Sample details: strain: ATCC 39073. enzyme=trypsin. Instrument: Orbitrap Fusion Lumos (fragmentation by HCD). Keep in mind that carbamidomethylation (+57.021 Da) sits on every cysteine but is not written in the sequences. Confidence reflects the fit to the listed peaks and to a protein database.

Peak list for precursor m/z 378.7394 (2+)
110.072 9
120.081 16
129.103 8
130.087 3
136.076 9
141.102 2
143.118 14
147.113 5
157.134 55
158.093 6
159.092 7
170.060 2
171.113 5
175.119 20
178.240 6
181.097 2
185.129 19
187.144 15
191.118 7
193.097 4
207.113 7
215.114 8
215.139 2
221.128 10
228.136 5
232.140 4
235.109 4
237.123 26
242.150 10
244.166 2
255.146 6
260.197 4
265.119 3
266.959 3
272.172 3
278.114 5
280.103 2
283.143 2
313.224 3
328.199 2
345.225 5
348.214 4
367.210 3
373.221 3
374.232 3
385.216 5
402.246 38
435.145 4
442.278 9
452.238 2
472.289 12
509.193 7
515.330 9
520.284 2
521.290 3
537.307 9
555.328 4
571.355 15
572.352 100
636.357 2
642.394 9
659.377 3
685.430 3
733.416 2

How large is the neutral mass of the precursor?
755.464 Da, i.e. (m/z − 1.00728) × 2.

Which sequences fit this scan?
#1 ALGIGLGR, probability 0.99

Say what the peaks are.
143.118 int(LG-CO), 157.134 a2, 158.093 y1-NH3, 171.113 int(LG), 175.119 y1, 185.129 b2, 215.114 y2-NH3, 228.136 int(GIG), 232.140 y2, 242.150 b3, 328.199 y3-NH3, 345.225 y3, 385.216 y4-NH3, 402.246 y4, 515.330 y5, 555.328 y6-NH3, 572.352 y6, 685.430 y7

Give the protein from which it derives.
Holo-[acyl-carrier-protein] synthase (acpS, Q2RGI1), residues 60 to 67 (other genes whose proteins hold it: 1).